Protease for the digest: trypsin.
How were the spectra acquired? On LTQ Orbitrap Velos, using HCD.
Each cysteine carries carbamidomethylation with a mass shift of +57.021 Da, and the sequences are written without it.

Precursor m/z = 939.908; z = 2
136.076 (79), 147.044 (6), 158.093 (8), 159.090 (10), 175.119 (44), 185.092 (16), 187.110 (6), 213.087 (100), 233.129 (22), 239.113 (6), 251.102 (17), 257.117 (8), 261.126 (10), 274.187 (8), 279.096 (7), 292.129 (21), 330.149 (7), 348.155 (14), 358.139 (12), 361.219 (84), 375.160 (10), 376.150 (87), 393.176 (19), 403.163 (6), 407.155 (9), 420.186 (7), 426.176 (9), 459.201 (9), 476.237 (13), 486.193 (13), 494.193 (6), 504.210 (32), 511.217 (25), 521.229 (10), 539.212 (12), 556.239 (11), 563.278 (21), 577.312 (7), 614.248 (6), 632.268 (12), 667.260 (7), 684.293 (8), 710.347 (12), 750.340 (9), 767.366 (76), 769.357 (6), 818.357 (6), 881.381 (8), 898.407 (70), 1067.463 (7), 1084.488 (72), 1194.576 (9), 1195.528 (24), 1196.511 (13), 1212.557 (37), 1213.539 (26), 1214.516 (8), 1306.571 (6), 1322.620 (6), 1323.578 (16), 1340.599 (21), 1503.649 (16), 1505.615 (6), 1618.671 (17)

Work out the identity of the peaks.
136.08 immonium Y
158.09 y(1)-NH3
159.09 immonium W
175.12 y(1)
185.09 internal PD-CO
213.09 internal PD
233.13 a(2)
251.10 internal DY-CO
261.13 b(2)
274.19 y(2)
279.10 internal DY
292.13 internal YQ
348.16 a(3)
358.14 b(3)-H2O
361.22 y(3)
376.15 b(3)
407.16 internal DYQ
420.19 internal YQQ
504.21 internal PDYQ
511.22 a(4)
539.21 b(4)
563.28 y(5)
632.27 internal PDYQQ
710.35 y(6)
750.34 y(7)-NH3
767.37 y(7)
881.38 y(8)-NH3
898.41 y(8)
1067.46 y(9)-NH3
1084.49 y(9)
1195.53 y(10)-NH3
1212.56 y(10)
1323.58 y(11)-NH3
1340.60 y(11)

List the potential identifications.
YPDYQQWMGFSDSVR
Confidence in the match: very strong

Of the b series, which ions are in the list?
b2, b3 and b4.

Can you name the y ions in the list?
y1, y2, y3, y5, y6, y7, y8, y9, y10 and y11.

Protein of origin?
Gamma-crystallin F (Crygf, Q9CXV3), residues 63 to 77 (other genes whose proteins hold it: 2).

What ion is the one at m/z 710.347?
The peak at m/z 710.347 comes from y(6), that is, the last 6 residues (FSDSVR), charge 1+.